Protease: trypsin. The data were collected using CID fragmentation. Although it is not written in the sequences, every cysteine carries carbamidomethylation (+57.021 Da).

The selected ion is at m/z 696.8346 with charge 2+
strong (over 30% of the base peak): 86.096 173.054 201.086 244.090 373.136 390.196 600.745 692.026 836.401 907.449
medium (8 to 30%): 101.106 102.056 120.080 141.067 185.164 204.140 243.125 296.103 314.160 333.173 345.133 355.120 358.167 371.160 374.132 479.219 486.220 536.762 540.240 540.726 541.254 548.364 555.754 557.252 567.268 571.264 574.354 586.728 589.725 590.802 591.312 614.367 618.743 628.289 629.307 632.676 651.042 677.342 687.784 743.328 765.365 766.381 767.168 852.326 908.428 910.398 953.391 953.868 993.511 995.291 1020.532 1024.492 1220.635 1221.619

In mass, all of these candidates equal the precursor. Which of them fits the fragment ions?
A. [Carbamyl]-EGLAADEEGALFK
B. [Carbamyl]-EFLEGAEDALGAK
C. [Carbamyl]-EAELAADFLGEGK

Choice C, [Carbamyl]-EAELAADFLGEGK. How many b and y ions does each candidate match? 3 for A, 2 for B and 14 for C.

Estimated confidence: 0.90
Fragment ions:
86.096  imm. L/I
101.106  imm. K
120.080  imm. F
173.054  b1
201.086  int. AE
244.090  b2
333.173  y3
345.133  a3
355.120  b3-H2O
373.136  b3
390.196  y4
486.220  b4
557.252  b5
628.289  b6
743.328  b7
765.365  y7
836.401  y8
907.449  y9
1020.532  y10
1220.635  y12